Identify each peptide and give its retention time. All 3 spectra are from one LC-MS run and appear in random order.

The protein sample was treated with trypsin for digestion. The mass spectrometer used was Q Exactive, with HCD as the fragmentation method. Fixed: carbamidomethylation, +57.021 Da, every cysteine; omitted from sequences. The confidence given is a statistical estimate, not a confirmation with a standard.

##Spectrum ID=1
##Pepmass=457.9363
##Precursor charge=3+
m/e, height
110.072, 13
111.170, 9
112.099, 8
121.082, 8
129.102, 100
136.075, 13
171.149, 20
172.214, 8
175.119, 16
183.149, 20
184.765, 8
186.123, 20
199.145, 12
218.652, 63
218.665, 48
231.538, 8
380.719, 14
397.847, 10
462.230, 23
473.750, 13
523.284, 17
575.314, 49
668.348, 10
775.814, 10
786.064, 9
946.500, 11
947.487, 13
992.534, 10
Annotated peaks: y1 +R (175.12), y4 +TGE (462.23), y5 +I (575.31), y7 2+ +GK (380.72), y9 +AD (946.50), y9 2+ (473.75), y10 2+ +V (523.28)
Best hit: KVVVADGKITGER (confidence 99%)
Retention time: 25.1 min

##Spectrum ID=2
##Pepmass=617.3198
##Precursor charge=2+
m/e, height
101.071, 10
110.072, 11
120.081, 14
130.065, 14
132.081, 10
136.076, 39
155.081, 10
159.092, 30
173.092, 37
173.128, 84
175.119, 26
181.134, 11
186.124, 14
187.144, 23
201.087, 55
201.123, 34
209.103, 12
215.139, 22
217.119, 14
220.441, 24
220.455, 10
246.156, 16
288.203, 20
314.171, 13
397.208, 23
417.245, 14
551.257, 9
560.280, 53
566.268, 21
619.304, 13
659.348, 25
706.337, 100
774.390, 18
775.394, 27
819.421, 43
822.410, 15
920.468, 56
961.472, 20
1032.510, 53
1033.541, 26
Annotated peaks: y1 +R (175.12), y2 +I (288.20), y3 +E (417.25), y5 +SD (619.30), y6 +S (706.34), y7 +I (819.42), y8 +T (920.47), b2 +AE (201.09), b3 +L (314.17), b4-H2O (397.21), a2 (173.09)
Best hit: AELTISSDEIR (confidence 99%)
Retention time: 39.3 min

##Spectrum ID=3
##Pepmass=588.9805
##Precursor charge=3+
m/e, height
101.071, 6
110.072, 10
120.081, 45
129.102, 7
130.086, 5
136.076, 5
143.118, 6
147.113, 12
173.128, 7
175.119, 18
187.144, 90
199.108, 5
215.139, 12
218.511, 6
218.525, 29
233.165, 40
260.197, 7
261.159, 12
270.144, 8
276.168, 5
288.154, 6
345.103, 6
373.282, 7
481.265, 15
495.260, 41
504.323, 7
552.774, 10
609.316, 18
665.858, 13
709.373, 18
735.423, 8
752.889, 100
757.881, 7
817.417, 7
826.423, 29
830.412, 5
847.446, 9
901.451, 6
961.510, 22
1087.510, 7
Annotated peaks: y1 +R (175.12), y10 2+ (495.26), y11 2+ +D (552.77), y12 2+ +L (609.32), y13 2+ +L (665.86), y14 2+ +S (709.37), y15 2+ +S (752.89), y16 2+ +F (826.42), b2 +IF (261.16), y8-NH3 (830.41), y9-NH3 (901.45), y11-NH3 (1087.51), y16-H2O 2+ (817.42), a2 (233.17), internal SSL-H2O (270.14), internal SSL (288.15), immonium F (120.08)
Best hit: IFSSLLDAAASESAARR (confidence 99%)
Retention time: 51.2 min